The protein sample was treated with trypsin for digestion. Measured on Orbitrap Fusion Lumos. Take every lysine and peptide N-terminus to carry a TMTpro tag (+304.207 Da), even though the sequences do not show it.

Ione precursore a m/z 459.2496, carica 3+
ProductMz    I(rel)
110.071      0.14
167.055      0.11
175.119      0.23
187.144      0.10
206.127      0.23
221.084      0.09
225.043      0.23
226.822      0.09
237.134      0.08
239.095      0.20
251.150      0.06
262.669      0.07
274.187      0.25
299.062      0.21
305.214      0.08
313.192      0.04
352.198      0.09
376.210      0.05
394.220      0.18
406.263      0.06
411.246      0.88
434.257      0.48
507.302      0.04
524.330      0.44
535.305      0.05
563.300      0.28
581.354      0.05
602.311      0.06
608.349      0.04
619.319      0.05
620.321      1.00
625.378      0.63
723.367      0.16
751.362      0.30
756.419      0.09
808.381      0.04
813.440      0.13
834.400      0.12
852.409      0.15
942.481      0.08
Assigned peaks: y1 at 175.119, y2 at 274.187, y3 at 411.246, y3²⁺ at 206.127, y4 at 524.330, y4²⁺ at 262.669, y5 at 625.378, y5²⁺ at 313.192, y6 at 756.419, y7 at 813.440, y8 at 942.481, b1 at 434.257, b2 at 563.300, b3 at 620.321, b4 at 751.362, b5 at 852.409, y3-NH3 at 394.220, y4-NH3 at 507.302, y5-NH3 at 608.349, b3-H2O at 602.311, b5-H2O at 834.400, a1 at 406.263, a2 at 535.305, a4 at 723.367, int. HV at 237.134, int. IH at 251.150, int. TIH at 352.198, Imm-H at 110.071, tag ion at 305.214
Ranked matches: {"EEGMTIHVR": "confident"}
PTMs: only the fixed ones | Chemical formula: C52[13C]7H99N15[15N]2O18S | Calculated mass: 1374.7250 Da | Bonds covered: 8 of 8 | Measured neutral mass: 1374.727 Da | Stretches of unproven order: none